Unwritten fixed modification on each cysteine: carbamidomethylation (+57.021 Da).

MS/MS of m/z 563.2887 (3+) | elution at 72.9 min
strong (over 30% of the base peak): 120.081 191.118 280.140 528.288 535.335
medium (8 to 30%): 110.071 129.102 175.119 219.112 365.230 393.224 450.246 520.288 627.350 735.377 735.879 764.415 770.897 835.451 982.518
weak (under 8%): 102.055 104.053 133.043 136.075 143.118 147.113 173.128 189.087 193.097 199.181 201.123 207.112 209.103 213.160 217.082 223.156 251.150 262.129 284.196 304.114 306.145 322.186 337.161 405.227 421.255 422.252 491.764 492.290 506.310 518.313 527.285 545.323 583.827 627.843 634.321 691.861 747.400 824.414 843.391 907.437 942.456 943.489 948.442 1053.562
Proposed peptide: FASESLAFAHVPQQR
Confidence: 0.99
Chemical formula: C76H114N22O22
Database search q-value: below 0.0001
Measured neutral mass: 1686.844 Da
Peaks accounted for: {"102.055": "Imm-E", "110.071": "Imm-H", "120.081": "Imm-F", "173.128": "internal-SL-CO", "175.119": "y1", "189.087": "internal-SE-CO", "191.118": "a2", "201.123": "internal-SL", "209.103": "internal-AH", "217.082": "internal-SE", "219.112": "b2", "304.114": "internal-SES", "306.145": "b3", "405.227": "internal-AHVP", "491.764": "y8 2+", "527.285": "y9 2+", "528.288": "y4", "583.827": "y10 2+", "627.350": "y5", "691.861": "y12 2+", "735.377": "y13 2+", "735.879": "y13 2+ M+1", "764.415": "y6", "770.897": "y14 2+", "835.451": "y7", "982.518": "y8", "1053.562": "y9"}

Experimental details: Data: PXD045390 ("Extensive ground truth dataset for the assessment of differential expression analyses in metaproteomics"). Cleavage enzyme: trypsin. Mass spectrometer: Orbitrap Exploris 480. Fragmentation method: HCD.